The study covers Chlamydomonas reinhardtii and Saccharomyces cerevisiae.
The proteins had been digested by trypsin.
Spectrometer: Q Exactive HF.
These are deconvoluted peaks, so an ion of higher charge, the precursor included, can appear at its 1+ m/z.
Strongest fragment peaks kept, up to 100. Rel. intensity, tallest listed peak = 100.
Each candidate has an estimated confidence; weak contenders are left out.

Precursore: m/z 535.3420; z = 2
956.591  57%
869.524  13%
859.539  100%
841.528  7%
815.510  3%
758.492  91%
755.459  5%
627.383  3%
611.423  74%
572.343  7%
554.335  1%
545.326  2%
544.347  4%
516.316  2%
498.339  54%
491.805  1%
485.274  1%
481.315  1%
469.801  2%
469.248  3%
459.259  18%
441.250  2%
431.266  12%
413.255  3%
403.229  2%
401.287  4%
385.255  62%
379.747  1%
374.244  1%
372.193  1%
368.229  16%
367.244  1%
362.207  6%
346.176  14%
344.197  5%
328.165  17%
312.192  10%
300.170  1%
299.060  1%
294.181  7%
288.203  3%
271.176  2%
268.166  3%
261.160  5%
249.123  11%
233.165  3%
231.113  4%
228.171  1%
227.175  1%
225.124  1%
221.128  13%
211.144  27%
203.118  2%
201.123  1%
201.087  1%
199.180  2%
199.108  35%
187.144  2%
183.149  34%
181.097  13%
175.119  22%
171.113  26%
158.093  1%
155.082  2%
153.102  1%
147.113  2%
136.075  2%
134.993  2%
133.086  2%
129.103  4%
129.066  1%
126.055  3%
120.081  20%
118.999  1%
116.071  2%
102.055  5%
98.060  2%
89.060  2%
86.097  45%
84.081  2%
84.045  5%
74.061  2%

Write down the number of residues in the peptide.
9 residues in total.

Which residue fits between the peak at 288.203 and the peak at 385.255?
The gap amounts to 97.052; the matching residue is proline (P) at residue mass 97.053.

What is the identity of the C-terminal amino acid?
R (arginine).

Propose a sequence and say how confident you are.
LPTFLIPLR
ID confidence: near certain

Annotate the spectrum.
y1 at 175.119; y2 at 288.203; y3 at 385.255; y4 at 498.339; y5 at 611.423; y6 at 758.492; y6^2 at 379.747; y7 at 859.539; y8 at 956.591; b2 at 211.144; b3 at 312.192; b4 at 459.259; b5 at 572.343; y1-NH3 at 158.093; y2-NH3 at 271.176; y3-H2O at 367.244; y3-NH3 at 368.229; y4-NH3 at 481.315; y7-H2O at 841.528; b3-H2O at 294.181; b4-H2O at 441.250; b5-H2O at 554.335; a2 at 183.149; a4 at 431.266; a5 at 544.347; int PT-CO at 171.113; int PT-H2O at 181.097; int PT at 199.108; int LI-CO at 199.180; int TF-CO at 221.128; int LI at 227.175; int TF-H2O at 231.113; int FL-CO at 233.165; int TF at 249.123; int FL at 261.160; int PTF-H2O at 328.165; int TFL-H2O at 344.197; int PTF at 346.176; int TFL at 362.207; int FLI at 374.244; T immonium at 74.061; L/I immonium at 86.097; F immonium at 120.081